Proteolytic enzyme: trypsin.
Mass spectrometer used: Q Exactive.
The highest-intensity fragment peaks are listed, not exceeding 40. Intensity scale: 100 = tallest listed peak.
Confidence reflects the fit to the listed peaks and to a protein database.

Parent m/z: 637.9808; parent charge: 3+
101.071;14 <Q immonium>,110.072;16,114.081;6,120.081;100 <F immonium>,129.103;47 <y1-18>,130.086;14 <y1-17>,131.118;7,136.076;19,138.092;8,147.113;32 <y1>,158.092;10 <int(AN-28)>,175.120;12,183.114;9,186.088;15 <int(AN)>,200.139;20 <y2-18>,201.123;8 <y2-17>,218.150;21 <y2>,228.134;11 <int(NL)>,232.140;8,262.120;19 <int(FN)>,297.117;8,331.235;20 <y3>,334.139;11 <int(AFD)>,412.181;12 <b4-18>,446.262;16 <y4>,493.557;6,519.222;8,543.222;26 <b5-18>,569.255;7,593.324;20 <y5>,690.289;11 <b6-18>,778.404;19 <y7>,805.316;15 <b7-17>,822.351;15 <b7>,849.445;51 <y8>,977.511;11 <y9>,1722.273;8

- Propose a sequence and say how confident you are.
  EGKDMFNLQANAFDIAK
Confidence: near certain

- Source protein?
  Uncharacterized protein YdjI (ydjI, O34789), residues 173 to 189.

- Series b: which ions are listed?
  b7.

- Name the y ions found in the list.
  y1, y2, y3, y4, y5, y7, y8 and y9.

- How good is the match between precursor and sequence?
  The theoretical m/z is 637.9805, which gives an error of +0.5 ppm.